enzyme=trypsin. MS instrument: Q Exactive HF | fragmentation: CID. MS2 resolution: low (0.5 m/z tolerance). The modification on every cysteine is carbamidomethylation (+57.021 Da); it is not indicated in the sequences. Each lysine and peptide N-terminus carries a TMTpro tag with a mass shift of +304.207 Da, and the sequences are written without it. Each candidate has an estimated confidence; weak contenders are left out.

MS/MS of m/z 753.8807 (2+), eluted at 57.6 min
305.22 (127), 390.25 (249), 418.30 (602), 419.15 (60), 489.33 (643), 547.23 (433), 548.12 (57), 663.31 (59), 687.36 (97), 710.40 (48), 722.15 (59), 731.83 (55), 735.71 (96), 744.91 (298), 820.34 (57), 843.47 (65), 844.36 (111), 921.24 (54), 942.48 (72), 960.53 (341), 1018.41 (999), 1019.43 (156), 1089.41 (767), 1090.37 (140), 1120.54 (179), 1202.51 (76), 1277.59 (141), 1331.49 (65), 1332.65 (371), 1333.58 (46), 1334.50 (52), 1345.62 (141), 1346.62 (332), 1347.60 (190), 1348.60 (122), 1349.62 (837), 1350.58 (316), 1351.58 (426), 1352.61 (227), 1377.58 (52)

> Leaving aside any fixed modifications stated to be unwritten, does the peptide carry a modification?
Modifications to report: none.

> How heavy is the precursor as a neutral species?
Result 1505.747 Da; calc: (m/z − 1.00728) × 2.

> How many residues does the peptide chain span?
11 residues.

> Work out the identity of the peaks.
m/z 547.23: y4+
m/z 820.34: y7+ +GSE
m/z 921.24: y8+ +T
m/z 1018.41: y9+ +P
m/z 1089.41: y10+ +A
m/z 418.30: b1+ +L
m/z 489.33: b2+ +A
m/z 687.36: b4+ +PT
m/z 960.53: b7+ +GSE
m/z 1120.54: b8+ +C
m/z 1332.65: b10+ +PD
m/z 942.48: b7-H2O+
m/z 390.25: a1+
m/z 744.91: p-H2O++
m/z 419.15: b1+ iso1
m/z 548.12: y4+ iso1
m/z 1019.43: y9+ iso1
m/z 1090.37: y10+ iso1
m/z 1333.58: b10+ iso1

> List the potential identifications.
* LAPTGSECPDR | very strong

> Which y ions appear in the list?
y4, y7, y8, y9 and y10.

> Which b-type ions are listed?
b1, b2, b4, b7, b8 and b10.

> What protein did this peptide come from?
Polyadenylate-binding protein 4 (PABPC4, Q13310), residues 465 to 475.